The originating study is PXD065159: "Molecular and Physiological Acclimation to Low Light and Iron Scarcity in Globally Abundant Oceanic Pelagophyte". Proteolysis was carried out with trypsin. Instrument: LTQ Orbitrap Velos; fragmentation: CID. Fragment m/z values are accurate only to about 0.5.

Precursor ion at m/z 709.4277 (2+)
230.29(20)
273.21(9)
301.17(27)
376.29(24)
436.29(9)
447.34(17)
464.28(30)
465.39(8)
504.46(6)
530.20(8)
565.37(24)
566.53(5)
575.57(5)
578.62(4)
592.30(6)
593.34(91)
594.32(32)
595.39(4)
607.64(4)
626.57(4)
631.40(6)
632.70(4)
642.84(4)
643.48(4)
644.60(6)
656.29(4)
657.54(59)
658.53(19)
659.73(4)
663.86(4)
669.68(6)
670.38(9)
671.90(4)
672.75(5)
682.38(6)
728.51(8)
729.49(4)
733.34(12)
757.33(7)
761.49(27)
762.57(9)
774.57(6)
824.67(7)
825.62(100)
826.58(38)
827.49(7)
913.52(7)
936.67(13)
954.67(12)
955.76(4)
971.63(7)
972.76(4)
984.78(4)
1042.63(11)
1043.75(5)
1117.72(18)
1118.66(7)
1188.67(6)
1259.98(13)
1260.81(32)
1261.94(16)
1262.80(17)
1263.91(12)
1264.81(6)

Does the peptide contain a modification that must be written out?
Yes, it bears a TMT 6/10/11-plex tag on the N-terminus and a TMT 6/10/11-plex tag on K9.

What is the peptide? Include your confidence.
[TMT6plex]-AYEPAPLAK[TMT6plex]
ID confidence: confident, 99%

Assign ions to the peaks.
ion	m/z
a1	273.21
b1	301.17
y1	376.29
a2	436.29
y2	447.34
b2	464.28
b2 isotope	465.39
a3	565.37
b3	593.34
b3 isotope	594.32
y4	657.54
y4 isotope	658.53
y5	728.51
y5 isotope	729.49
b5	761.49
b5 isotope	762.57
y6	825.62
y6 isotope	826.58
y7-H2O	936.67
y7	954.67
y7 isotope	955.76
b7	971.63
b7 isotope	972.76
b8	1042.63
b8 isotope	1043.75
y8	1117.72
y8 isotope	1118.66

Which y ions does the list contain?
y1, y2, y4, y5, y6, y7 and y8.

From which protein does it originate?
Uncharacterized protein (PECAL_4P22380, A0A8J2WPB9), residues 177 to 185.